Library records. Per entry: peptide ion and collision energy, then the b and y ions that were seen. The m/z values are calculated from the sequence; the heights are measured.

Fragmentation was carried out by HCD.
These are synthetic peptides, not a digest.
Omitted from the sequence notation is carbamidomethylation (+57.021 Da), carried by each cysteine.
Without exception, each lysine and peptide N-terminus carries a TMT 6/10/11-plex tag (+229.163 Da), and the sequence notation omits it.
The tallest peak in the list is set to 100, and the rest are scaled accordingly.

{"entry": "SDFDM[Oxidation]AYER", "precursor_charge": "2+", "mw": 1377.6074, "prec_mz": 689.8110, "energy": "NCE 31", "m_z": [175.119, 317.202, 432.229, 467.225, 538.262, 685.297, 694.325, 841.360, 912.397, 947.393, 1075.460, 1204.503], "int": [45, 7, 38, 3, 7, 38, 100, 7, 17, 17, 10, 14], "ion": ["y1", "b1", "b2", "y3", "y4", "y5", "b4", "b5", "b6", "y7", "b7", "b8"]}

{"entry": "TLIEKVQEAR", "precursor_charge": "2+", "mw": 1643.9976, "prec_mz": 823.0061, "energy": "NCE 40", "m_z": [175.119, 246.156, 331.218, 375.199, 444.302, 480.295, 503.257, 522.347, 544.817, 557.386, 571.881, 601.359, 602.326, 635.910, 657.901, 686.429, 700.432, 735.950, 959.584, 1043.687, 1088.626, 1142.755, 1201.710, 1270.813, 1314.794, 1470.893], "int": [63, 100, 78, 10, 67, 8, 14, 13, 2, 33, 10, 3, 14, 18, 4, 41, 17, 7, 20, 11, 13, 5, 13, 5, 14, 15], "ion": ["y1", "y2", "b1", "y3", "b2", "y6²⁺", "y4", "b5²⁺", "y7²⁺", "b3", "b6²⁺", "y8²⁺", "y5", "b7²⁺", "y9²⁺", "b4", "b8²⁺", "b9²⁺", "y6", "b5", "y7", "b6", "y8", "b7", "y9", "b9"]}

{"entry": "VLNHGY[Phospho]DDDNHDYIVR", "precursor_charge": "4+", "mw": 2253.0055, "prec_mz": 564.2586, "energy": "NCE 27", "m_z": [175.119, 274.187, 347.216, 375.727, 387.271, 401.714, 421.186, 458.735, 497.241, 516.249, 530.558, 550.335, 554.755, 556.366, 566.890, 568.900, 573.762, 612.268, 623.254, 631.276, 660.949, 665.362, 669.782, 693.424, 726.803, 752.791, 781.301], "int": [19, 5, 26, 23, 13, 27, 7, 79, 11, 26, 29, 51, 21, 39, 29, 100, 16, 23, 15, 7, 7, 60, 79, 7, 29, 15, 47], "ion": ["y1", "y2", "b4²⁺", "b5²⁺", "y3", "y6²⁺", "y10³⁺", "y7²⁺", "b6²⁺", "y8²⁺", "b11³⁺", "y4", "b7²⁺", "b3", "y13³⁺", "b12³⁺", "y9²⁺", "b8²⁺", "b13³⁺", "y10²⁺", "b14³⁺", "y5", "b9²⁺", "b4", "b10²⁺", "y11²⁺", "y12²⁺"]}

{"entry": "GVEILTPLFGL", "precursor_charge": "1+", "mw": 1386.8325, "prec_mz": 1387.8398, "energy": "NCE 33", "m_z": [287.192, 336.192, 386.260, 515.303, 546.329, 628.387, 647.376, 741.471, 760.460, 842.518, 873.544, 939.571, 1052.655, 1199.724, 1256.745], "int": [8, 6, 16, 90, 11, 91, 4, 100, 1, 86, 1, 4, 14, 6, 5], "ion": ["b1", "y3", "b2", "b3", "y5", "b4", "y6", "b5", "y7", "b6", "y8", "b7", "b8", "b9", "b10"]}

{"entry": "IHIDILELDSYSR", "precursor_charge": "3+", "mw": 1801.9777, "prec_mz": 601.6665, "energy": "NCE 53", "m_z": [175.119, 240.660, 262.151, 297.202, 343.254, 354.716, 425.214, 480.313, 512.246, 593.397, 627.273, 708.424, 740.357, 869.400], "int": [24, 29, 7, 3, 100, 68, 4, 99, 26, 4, 5, 22, 3, 2], "ion": ["y1", "b2²⁺", "y2", "b3²⁺", "b1", "b4²⁺", "y3", "b2", "y4", "b3", "y5", "b4", "y6", "y7"]}

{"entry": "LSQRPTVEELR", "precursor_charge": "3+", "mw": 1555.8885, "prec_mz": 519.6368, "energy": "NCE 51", "m_z": [175.119, 288.203, 343.254, 357.727, 417.246, 430.286, 456.777, 546.288, 558.345, 570.832, 645.357, 746.404, 843.457], "int": [100, 65, 42, 6, 13, 35, 7, 8, 16, 4, 9, 8, 21], "ion": ["y1", "y2", "b1", "b4²⁺", "y3", "b2", "b6²⁺", "y4", "b3", "b8²⁺", "y5", "y6", "y7"]}

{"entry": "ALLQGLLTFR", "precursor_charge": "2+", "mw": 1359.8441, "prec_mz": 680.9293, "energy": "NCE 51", "m_z": [175.119, 301.207, 322.187, 414.291, 423.235, 527.375, 536.319, 649.403, 655.434, 706.425, 712.456, 825.540, 834.483, 947.567, 1060.651], "int": [57, 100, 13, 97, 6, 54, 4, 2, 37, 4, 55, 7, 2, 2, 1], "ion": ["y1", "b1", "y2", "b2", "y3", "b3", "y4", "y5", "b4", "y6", "b5", "b6", "y7", "y8", "y9"]}

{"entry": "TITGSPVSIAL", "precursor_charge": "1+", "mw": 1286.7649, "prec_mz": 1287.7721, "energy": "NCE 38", "m_z": [203.139, 331.218, 444.302, 545.350, 599.376, 602.371, 689.403, 786.456, 885.524, 972.556, 1085.640, 1156.677], "int": [5, 100, 70, 48, 4, 64, 95, 5, 25, 28, 4, 3], "ion": ["y2", "b1", "b2", "b3", "y6", "b4", "b5", "b6", "b7", "b8", "b9", "b10"]}

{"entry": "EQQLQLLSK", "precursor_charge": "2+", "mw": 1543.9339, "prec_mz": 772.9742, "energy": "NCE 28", "m_z": [359.213, 376.276, 463.308, 487.271, 576.392, 593.871, 615.330, 689.476, 728.414, 817.534, 856.473, 930.619, 969.557, 1058.677, 1082.641, 1186.736], "int": [67, 48, 100, 45, 64, 7, 68, 60, 53, 62, 65, 46, 49, 21, 50, 24], "ion": ["b1", "y1", "y2", "b2", "y3", "y8²⁺", "b3", "y4", "b4", "y5", "b5", "y6", "b6", "y7", "b7", "y8"]}

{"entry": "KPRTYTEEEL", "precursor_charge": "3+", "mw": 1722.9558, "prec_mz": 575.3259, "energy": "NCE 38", "m_z": [132.102, 261.145, 294.218, 420.795, 471.318, 552.850, 587.428, 603.374, 667.895, 732.417, 796.938, 1137.542], "int": [46, 2, 8, 4, 1, 3, 7, 9, 66, 100, 50, 3], "ion": ["y1", "y2", "b1²⁺", "b3²⁺", "b4²⁺", "b5²⁺", "b1", "b6²⁺", "b7²⁺", "b8²⁺", "b9²⁺", "y9"]}

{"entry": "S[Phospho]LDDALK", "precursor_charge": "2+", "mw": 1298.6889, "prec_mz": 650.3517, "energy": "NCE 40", "m_z": [376.276, 397.169, 489.360, 560.397, 625.280, 675.424, 740.307, 790.451, 811.344, 903.535, 924.428], "int": [100, 23, 33, 72, 3, 32, 6, 14, 3, 13, 3], "ion": ["y1", "b1", "y2", "y3", "b3", "y4", "b4", "y5", "b5", "y6", "b6"]}